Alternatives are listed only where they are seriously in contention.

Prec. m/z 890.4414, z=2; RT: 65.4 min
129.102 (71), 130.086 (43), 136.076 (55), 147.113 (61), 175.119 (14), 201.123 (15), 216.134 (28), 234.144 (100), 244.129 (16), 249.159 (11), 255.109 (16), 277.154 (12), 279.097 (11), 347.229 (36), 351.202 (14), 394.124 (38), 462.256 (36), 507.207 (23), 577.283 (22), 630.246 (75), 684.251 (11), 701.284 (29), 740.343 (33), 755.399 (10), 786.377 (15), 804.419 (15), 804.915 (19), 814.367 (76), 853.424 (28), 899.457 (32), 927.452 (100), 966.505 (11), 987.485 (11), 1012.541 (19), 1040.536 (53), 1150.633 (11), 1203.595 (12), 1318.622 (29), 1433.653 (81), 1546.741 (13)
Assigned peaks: 147.11 -> y1 +K, 234.14 -> y2 +S, 347.23 -> y3 +L, 462.26 -> y4 +D, 577.28 -> y5 +D, 740.34 -> y6 +Y, 853.42 -> y7 +I, 966.51 -> y8 +I, 1150.63 -> y10 +AL, 804.42 -> y14²⁺, 630.25 -> b5, 701.28 -> b6 +A, 814.37 -> b7 +L, 927.45 -> b8 +I, 1040.54 -> b9 +I, 1203.60 -> b10 +Y, 1318.62 -> b11 +D, 1433.65 -> b12 +D, 1546.74 -> b13 +L, 129.10 -> y1-H2O, 130.09 -> y1-NH3, 216.13 -> y2-H2O, 684.25 -> b6-NH3, 786.38 -> a7, 899.46 -> a8, 1012.54 -> a9, 201.12 -> int LS, 249.16 -> int IY-CO, 277.15 -> int IY, 279.10 -> int YD, 394.12 -> int YDD, 507.21 -> int IYDD, 136.08 -> imm Y, 804.92 -> y14²⁺ iso1
Proposed sequence: [+57.0215]-DRGEDALIIYDDLSK (tentative) / DRGED[+57.0215]ALIIYDDLSK (speculative) / DRGE[+57.0215]DALIIYDDLSK (speculative) / D[+57.0215]RGEDALIIYDDLSK (speculative)
Positional isomers that this scan does not fully resolve.
Observed mass: 1778.868 Da

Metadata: Derived from Escherichia coli. The digestion used trypsin. The measurements used Q Exactive as the mass spectrometer and HCD for fragmentation.